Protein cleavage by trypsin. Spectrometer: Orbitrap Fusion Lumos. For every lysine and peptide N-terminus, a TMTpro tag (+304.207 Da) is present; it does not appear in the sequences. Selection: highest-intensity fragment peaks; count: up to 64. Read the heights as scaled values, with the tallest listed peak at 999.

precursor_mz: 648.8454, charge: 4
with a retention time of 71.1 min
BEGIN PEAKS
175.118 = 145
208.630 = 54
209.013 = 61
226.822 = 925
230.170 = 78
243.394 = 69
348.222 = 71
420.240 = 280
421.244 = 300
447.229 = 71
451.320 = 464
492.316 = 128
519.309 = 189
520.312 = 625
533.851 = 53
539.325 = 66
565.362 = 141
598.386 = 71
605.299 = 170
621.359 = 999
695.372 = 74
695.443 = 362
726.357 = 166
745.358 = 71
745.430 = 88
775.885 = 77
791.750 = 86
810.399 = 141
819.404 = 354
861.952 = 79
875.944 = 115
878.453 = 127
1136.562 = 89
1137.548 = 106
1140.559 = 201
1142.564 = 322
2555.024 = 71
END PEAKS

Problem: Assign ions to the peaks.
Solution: {"348.222": "y3^2", "447.229": "int. VSIM(+15.99)", "451.320": "y1", "598.386": "y2", "695.372": "b3", "695.443": "y3", "726.357": "b9^2", "775.885": "b10^2", "810.399": "b11-H2O^2", "819.404": "b11^2", "875.944": "b12^2"}

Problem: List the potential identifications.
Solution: FQDEEVQRDVSIM(+15.99)PFK (secure)

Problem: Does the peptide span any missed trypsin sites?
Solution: 1, C-terminal to R8.